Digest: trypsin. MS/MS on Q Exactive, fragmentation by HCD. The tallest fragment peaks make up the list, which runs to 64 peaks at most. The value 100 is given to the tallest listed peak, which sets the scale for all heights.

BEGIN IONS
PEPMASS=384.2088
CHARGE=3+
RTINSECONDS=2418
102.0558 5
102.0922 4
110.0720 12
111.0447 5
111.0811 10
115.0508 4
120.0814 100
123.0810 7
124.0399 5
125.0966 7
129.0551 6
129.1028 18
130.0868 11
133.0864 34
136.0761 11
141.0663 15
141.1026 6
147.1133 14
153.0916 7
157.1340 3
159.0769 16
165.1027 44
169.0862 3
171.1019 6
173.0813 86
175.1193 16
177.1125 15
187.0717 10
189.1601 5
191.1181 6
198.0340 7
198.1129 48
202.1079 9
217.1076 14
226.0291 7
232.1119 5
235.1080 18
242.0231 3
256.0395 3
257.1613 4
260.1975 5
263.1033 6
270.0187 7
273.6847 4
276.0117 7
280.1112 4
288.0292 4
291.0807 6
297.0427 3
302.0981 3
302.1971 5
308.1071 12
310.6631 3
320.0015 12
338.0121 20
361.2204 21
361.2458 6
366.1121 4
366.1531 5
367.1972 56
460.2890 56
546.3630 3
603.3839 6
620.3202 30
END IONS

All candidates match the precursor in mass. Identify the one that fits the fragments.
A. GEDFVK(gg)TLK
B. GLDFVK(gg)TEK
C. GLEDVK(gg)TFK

Candidate A.

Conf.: very strong, 99%
Fragment assignments:
imm(F): 120.0814
y1-H2O: 129.1028
a2: 159.0769
y1: 147.1133
y1-NH3: 130.0868
b2: 187.0717
y4: 603.3839
y3: 361.2458
y4^2: 302.1971
imm(E): 102.0558
y2: 260.1975
b3: 302.0981